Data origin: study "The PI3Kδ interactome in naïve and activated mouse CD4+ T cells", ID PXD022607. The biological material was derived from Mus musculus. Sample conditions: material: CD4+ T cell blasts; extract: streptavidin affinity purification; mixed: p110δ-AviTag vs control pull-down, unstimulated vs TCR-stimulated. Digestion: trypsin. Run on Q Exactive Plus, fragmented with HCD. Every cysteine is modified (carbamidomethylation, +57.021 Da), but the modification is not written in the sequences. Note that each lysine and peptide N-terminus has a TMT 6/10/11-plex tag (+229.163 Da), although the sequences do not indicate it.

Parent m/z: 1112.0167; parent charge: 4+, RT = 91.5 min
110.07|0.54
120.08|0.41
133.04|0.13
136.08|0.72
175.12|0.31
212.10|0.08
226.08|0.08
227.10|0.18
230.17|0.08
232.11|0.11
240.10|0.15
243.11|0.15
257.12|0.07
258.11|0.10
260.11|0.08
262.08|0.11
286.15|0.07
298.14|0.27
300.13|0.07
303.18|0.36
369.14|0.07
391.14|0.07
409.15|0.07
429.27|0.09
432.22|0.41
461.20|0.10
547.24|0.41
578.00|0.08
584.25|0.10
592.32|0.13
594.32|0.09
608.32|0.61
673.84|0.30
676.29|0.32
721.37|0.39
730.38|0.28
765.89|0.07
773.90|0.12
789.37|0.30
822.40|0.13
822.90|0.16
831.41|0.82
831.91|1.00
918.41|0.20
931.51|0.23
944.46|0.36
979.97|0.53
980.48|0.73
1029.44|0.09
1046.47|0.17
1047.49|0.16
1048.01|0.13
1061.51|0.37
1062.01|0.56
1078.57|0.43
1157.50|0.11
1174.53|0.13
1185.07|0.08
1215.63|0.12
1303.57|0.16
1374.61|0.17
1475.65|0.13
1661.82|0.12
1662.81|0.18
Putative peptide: AQYEPLFHMLSDPEAYVFTCVNQTAEQQELEDEQR
P(correct): 99%
Other contenders: none found
PTMs: only the fixed ones | Share of listed intensity explained: 92% | Bond coverage: 25 of 34 | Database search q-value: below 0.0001
Assigned peaks: b12++ isotope (831.91), b12++ (831.41), b15++ isotope (980.48), imm Y (136.08), b8++ (608.32), b16++ isotope (1062.01), imm H (110.07), b15++ (979.97), b7+ (1078.57), imm F (120.08), y4+ (547.24), y3+ (432.22), b4+ (721.37), b16++ (1061.51), b14++ (944.46), y2+ (303.18), y5+ (676.29), y1+ (175.12), y6+ (789.37), b9++ (673.84), b10++ (730.38), internal PEA (298.14), b6+ (931.51), y7+ (918.41), internal EP (227.10), y11+ (1374.61), y8+ (1046.47), b12-NH3++ (822.90), y10+ (1303.57), internal NQ (243.11), internal EQ-H2O (240.10), b12-H2O++ (822.40), y12+ (1475.65), y9+ (1174.53), imm C(cam) (133.04), b3+ (592.32), b12+ (1661.82), b11++ (773.90), b8+ (1215.63), internal CV-CO (232.11), y9-NH3+ (1157.50), internal TC (262.08), internal PEAY (461.20), internal EQ (258.11), b2+ (429.27), y8-NH3+ (1029.44), intact tag (230.17), internal CV (260.11), y2-NH3+ (286.15), internal QQ (257.12), internal FTC-H2O (391.14), internal FTC (409.15)